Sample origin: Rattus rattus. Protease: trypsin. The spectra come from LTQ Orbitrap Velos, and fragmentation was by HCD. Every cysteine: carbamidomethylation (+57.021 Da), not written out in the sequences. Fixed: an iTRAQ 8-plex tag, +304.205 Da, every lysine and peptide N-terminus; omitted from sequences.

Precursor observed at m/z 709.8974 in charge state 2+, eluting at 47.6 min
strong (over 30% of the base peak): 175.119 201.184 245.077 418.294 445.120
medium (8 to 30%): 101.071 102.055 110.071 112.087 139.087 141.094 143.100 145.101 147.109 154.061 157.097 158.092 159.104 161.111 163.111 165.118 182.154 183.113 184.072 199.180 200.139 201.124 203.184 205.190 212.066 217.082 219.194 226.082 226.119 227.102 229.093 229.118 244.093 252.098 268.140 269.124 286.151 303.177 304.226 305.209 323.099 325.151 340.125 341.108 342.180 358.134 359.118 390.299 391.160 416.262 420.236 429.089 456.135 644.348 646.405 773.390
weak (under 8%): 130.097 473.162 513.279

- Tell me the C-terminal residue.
  That is arginine (R).

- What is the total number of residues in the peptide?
  9 amino acid residues.

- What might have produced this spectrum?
  * IIDENNLQR | almost certain

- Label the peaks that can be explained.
  101.071 immonium Q; 102.055 immonium E; 112.087 immonium R-NH3; 158.092 y1-NH3; 175.119 y1; 286.151 y2-NH3; 303.177 y2; 305.209 tag ion; 340.125 int(ENN-H2O); 341.108 int(DEN-H2O); 342.180 int(NNL); 358.134 int(ENN); 359.118 int(DEN); 390.299 a1; 416.262 y3; 418.294 b1; 473.162 int(DENN); 513.279 y4-NH3; 644.348 y5; 646.405 b3; 773.390 y6

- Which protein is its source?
  Ac2-233 (Igtp, Q7TPJ1, Rattus norvegicus), residues 1332 to 1340; it is shared, with other genes numbering 1.

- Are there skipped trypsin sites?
  The peptide contains none.

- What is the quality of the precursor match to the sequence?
  theoretical_mz=709.8989; error=-2.1 ppm.